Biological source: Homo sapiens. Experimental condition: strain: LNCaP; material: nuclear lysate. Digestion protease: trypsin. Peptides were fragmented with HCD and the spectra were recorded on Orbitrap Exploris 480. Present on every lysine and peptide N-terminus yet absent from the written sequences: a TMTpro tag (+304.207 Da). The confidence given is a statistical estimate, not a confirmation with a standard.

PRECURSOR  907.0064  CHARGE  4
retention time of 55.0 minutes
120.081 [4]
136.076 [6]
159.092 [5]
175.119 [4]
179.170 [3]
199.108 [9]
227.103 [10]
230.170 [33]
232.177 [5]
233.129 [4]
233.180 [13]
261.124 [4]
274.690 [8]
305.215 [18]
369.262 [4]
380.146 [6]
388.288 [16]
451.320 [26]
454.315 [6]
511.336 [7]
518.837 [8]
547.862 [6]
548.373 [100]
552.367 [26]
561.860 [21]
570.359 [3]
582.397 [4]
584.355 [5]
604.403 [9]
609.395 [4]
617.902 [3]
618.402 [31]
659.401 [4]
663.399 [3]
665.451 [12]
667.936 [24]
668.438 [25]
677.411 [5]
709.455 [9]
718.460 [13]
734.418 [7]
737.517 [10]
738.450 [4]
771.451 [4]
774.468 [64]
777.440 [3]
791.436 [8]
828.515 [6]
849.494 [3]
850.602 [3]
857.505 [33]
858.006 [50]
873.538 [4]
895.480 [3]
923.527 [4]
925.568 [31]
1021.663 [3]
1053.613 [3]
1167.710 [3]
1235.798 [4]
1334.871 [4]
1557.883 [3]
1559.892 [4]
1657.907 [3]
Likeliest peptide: KLGEMWNNLNDSEKQPYITK (firm, 99%)
PTMs: only the fixed ones
Theoretical neutral mass: 3624.0128 Da
Intensity explained: 24%
Cleavages seen: 12 of 19
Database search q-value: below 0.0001
Source protein: High mobility group protein B3 (HMGB3, O15347)
Position in protein: 126-145
Order not fixed by the main ion series: W6-N7, L9-Q15
Explained peaks: 136.076 [imm Y] | 159.092 [imm W] | 305.215 [intact tag] | 369.262 [b1++] | 451.320 [y1+] | 454.315 [b3++] | 518.837 [b4++] | 552.367 [y2+] | 584.355 [b5++] | 665.451 [y3+] | 734.418 [b7++] | 737.517 [b1+] | 777.440 [int SEKQ] | 791.436 [b8++] | 828.515 [y4+] | 850.602 [b2+] | 925.568 [y5+] | 1167.710 [b5+]